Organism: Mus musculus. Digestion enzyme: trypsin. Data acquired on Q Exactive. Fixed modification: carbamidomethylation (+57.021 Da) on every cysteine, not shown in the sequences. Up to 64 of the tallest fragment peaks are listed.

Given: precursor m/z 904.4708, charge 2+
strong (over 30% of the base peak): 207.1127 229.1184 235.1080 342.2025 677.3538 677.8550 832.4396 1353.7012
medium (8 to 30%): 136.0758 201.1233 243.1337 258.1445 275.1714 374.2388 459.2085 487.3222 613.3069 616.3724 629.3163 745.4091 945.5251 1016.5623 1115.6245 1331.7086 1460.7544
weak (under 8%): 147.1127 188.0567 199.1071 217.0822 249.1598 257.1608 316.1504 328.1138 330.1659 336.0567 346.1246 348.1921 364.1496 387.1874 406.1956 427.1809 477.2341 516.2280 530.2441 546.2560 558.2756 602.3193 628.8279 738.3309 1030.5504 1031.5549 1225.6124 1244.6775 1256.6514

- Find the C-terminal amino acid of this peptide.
  Lysine, i.e. K.

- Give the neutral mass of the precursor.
  The value is 1806.927 Da, the product of (m/z − 1.00728) and 2.

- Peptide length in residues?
  16 residues in total.

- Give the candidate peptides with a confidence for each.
  AYLESEVAISEELVQK [confident, 99%]

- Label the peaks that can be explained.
  147.1127 (y1), 275.1714 (y2), 374.2388 (y3), 487.3222 (y4), 616.3724 (y5), 745.4091 (y6), 832.4396 (y7), 945.5251 (y8), 1016.5623 (y9), 1115.6245 (y10), 1244.6775 (y11), 1331.7086 (y12), 1460.7544 (y13), 235.1080 (b2), 348.1921 (b3), 477.2341 (b4), 257.1608 (y2-H2O), 258.1445 (y2-NH3), 546.2560 (b5-H2O), 207.1127 (a2), 316.1504 (int. SEV), 328.1138 (int. ESE-H2O), 330.1659 (int. LES), 346.1246 (int. ESE), 387.1874 (int. SEVA), 406.1956 (int. YLE), 459.2085 (int. LESE), 136.0758 (Y immonium)
Another precursor seems to contribute: DILIPPEGELDAELRK (2+), giving 229.1184 (b2), 342.2025 (b3), 1030.5504 (y9), 1256.6514 (y11), 1353.7012 (y12)